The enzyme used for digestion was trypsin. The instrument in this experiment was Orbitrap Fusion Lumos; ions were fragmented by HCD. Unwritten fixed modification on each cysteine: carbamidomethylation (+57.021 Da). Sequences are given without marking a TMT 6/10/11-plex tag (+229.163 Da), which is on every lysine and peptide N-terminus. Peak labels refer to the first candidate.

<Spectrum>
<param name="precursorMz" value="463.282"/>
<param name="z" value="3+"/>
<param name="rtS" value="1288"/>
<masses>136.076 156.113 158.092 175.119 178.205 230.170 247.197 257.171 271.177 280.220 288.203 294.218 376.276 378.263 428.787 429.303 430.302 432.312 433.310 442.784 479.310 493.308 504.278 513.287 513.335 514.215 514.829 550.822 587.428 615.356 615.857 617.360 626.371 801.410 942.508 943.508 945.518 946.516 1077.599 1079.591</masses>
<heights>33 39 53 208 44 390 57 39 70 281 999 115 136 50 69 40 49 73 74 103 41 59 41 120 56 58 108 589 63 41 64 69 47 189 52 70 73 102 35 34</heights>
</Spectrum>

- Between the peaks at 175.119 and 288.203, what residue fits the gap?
  Difference 113.084, in line with leucine or isoleucine (L/I) (residue mass 113.084).

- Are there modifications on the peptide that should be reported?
  Reportable modification: yes; deamidation on N6.

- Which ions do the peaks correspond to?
  * 158.092 = y1-NH3
* 175.119 = y1
* 230.170 = cleaved tag
* 271.177 = y2-NH3
* 288.203 = y2
* 294.218 = b1^2
* 378.263 = b3^2
* 442.784 = b4^2
* 493.308 = b5^2
* 504.278 = y4
* 514.215 = int. PAETN[Deamidated]
* 550.822 = b6^2
* 587.428 = b1
* 801.410 = y7

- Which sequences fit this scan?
  - KPAETN[Deamidated]LR (99%)

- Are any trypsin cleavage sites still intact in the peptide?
  The peptide contains none.